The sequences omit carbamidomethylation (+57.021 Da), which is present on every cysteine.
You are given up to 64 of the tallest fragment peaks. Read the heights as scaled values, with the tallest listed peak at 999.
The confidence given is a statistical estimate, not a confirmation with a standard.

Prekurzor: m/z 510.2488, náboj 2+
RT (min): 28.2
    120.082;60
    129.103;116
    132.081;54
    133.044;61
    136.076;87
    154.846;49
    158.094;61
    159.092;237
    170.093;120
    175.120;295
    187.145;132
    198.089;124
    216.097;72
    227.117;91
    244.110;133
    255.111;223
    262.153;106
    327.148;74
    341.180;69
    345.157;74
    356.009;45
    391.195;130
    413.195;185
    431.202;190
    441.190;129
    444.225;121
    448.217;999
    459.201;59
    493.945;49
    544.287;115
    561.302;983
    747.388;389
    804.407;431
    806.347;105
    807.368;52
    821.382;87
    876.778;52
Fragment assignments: 175.12 = y1, 391.20 = y3, 448.22 = y4, 561.30 = y5, 747.39 = y6, 804.41 = y7, 216.10 = b3, 459.20 = b5, 158.09 = y1-17, 444.23 = y8-18^2+, 198.09 = b3-18, 255.11 = b4-18, 441.19 = b5-18, 244.11 = internal GW, 327.15 = internal TGW-18, 345.16 = internal TGW, 159.09 = immonium W
Likeliest peptide: GGTGWIGSER
Estimated confidence: 99%
Modifications: none
Chemical formula: C43H66N14O15
Calculated monoisotopic mass: 1018.4832 Da
Mass error: -0.2 ppm
Intensity explained: 71%
Cleavages seen: 6 of 9
Protein match: FT-interacting protein 1 (FTIP1, Q9FL59)
Position in protein: 33-42
Observed mass: 1018.483 Da
Order not fixed by the main ion series: G1-T3, S8-E9

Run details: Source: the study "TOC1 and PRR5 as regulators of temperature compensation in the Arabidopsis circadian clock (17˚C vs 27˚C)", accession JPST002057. The sample under study is from Arabidopsis thaliana. Proteolysis was carried out with trypsin. Instrument: Orbitrap Exploris 480 (fragmentation by HCD).